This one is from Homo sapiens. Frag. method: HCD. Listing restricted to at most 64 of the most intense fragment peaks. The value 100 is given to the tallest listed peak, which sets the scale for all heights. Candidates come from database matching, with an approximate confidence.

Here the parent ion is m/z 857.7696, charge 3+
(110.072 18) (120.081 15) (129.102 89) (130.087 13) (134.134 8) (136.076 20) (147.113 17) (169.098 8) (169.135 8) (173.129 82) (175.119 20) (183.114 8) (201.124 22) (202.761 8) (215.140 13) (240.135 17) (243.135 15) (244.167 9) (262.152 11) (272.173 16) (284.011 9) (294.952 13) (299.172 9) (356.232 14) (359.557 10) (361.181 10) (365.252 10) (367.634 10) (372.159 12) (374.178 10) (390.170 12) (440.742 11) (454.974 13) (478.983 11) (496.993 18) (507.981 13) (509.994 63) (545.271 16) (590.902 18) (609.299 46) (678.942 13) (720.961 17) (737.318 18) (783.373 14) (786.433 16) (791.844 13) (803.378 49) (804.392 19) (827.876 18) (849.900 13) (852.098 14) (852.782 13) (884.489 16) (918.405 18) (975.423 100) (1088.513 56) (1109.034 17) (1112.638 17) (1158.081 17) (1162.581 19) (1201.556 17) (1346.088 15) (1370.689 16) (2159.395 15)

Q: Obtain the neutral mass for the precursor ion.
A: The value is 2570.287 Da, the product of (m/z − 1.00728) and 3.

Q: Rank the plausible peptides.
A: KQVLGQMVIDEELLGDGHSYSPR (prob. 99%)

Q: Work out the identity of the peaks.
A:
m/z 975.423: y9
m/z 1088.513: y10
m/z 803.378: y7
m/z 609.299: y5
m/z 136.076: imm. Y
m/z 175.119: y1
m/z 918.405: y8
m/z 110.072: imm. H
m/z 240.135: b2-NH3
m/z 1158.081: y21++
m/z 884.489: b8
m/z 272.173: y2
m/z 1370.689: b12
m/z 120.081: b2-H2O++
m/z 852.098: precursor-NH3+++
m/z 356.232: b3
m/z 299.172: int. LGQ

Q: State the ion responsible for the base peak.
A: m/z 975.423 represents y9, namely the last 9 residues (GDGHSYSPR), charge 1+.

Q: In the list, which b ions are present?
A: b3, b8 and b12.

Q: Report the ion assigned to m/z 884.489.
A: The peak at m/z 884.489 is the ion b8, which here means the first 8 residues (KQVLGQMV), charge 1+.